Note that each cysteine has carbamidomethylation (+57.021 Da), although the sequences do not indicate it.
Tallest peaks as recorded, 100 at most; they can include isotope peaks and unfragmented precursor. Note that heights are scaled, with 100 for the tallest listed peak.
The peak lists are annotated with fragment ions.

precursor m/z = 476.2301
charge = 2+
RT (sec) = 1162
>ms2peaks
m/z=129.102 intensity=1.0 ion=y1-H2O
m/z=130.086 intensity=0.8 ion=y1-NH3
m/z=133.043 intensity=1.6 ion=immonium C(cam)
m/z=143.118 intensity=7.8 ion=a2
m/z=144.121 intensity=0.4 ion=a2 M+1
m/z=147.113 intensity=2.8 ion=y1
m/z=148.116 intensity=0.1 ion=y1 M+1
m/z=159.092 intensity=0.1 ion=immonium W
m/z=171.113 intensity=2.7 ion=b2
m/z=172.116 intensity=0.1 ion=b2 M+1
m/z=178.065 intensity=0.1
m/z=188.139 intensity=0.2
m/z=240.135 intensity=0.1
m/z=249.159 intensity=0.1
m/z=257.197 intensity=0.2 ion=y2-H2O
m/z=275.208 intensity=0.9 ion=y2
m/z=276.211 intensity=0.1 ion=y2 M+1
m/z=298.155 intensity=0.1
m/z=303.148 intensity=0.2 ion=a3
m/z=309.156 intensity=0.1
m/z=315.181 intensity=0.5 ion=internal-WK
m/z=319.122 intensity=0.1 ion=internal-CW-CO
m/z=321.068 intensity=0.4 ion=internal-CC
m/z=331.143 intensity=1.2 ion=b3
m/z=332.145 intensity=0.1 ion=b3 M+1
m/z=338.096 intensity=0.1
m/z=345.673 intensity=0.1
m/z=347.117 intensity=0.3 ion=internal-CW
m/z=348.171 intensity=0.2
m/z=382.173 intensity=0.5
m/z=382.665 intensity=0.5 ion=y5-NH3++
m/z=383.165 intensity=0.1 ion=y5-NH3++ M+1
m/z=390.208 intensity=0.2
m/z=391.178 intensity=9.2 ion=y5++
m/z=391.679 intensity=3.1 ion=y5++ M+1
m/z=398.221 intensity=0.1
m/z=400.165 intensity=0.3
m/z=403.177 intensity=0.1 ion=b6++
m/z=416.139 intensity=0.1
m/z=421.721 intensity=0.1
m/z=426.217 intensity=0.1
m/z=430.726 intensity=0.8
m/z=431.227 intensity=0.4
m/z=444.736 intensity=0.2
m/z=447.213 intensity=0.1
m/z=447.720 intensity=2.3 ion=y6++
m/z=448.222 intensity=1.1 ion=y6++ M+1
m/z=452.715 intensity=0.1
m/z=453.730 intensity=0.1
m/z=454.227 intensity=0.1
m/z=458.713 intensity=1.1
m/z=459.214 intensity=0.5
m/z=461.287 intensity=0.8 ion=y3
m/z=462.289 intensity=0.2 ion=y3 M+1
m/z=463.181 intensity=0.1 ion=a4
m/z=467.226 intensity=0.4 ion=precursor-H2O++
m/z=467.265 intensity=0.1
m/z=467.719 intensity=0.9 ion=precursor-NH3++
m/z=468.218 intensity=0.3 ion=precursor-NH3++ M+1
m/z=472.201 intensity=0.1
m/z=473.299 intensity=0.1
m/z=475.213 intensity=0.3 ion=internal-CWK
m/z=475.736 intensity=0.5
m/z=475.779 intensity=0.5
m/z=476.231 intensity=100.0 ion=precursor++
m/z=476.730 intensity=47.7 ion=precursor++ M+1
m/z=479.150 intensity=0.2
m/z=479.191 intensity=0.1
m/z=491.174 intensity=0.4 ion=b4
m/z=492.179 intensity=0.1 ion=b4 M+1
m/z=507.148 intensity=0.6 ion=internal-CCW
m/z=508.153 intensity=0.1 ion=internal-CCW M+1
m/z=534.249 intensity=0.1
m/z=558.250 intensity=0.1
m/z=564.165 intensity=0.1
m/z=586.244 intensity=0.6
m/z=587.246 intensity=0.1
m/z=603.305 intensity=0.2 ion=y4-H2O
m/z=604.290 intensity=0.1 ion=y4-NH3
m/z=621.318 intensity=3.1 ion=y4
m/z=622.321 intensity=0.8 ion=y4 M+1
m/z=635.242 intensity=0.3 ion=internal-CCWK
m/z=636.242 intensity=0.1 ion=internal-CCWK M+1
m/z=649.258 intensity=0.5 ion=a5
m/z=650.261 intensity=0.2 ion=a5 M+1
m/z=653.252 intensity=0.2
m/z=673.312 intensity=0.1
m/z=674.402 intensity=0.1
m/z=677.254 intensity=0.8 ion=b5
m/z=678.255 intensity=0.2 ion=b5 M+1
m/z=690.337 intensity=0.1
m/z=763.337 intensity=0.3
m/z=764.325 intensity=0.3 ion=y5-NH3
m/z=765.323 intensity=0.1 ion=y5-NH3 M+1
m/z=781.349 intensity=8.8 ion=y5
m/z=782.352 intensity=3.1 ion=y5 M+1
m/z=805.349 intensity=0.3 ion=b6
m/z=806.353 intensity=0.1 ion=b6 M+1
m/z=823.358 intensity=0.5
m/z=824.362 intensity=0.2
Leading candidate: GLCCWKK
Chance of being right: 99%
PTMs: only the fixed ones
Calculated mass: 950.4466 Da
Precursor error: -1.0 ppm
Explained intensity: 96%
Stretches of unproven order: none

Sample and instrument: The sample: run type: standard. Fragmentation was done with HCD. Sample: chemically synthesised peptides.